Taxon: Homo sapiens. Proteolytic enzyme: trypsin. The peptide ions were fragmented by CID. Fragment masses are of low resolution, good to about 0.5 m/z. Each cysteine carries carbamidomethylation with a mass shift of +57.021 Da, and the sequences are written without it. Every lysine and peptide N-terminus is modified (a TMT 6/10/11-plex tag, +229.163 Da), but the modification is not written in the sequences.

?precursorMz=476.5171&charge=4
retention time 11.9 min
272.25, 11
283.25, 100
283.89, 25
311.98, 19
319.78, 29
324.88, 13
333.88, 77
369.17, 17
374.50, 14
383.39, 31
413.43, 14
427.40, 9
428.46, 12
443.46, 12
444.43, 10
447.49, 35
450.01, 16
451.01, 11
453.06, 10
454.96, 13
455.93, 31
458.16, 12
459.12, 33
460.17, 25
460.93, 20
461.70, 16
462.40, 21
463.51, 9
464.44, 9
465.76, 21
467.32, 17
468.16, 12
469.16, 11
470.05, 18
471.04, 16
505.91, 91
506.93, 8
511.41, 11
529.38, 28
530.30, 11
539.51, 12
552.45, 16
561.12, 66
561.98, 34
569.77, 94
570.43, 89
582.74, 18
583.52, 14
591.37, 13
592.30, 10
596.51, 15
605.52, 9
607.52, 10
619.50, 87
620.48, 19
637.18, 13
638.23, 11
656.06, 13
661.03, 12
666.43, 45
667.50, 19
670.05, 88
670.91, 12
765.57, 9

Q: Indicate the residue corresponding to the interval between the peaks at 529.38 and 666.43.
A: A residue mass of 137.06, that of histidine (H), matches the observed gap of 137.05.

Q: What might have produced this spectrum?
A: VVTHVQSGTAEHRPR
Probability: 99%
Not ruled out: -

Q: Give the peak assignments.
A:
m/z 272.25: y(2)
m/z 283.25: y(4)++
m/z 333.88: b(4)++
m/z 383.39: b(5)++ or y(6)++
m/z 428.46: y(3) or b(2)
m/z 447.49: b(6)++
m/z 459.12: y(12)+++
m/z 462.40: y(8)++
m/z 505.91: y(9)++
m/z 529.38: b(3)
m/z 530.30: b(3) isotope
m/z 569.77: y(10)++ or b(9)++
m/z 605.52: b(10)++
m/z 619.50: y(11)++
m/z 666.43: b(4)
m/z 667.50: b(4) isotope
m/z 670.05: b(11)++
m/z 765.57: b(5) or y(6)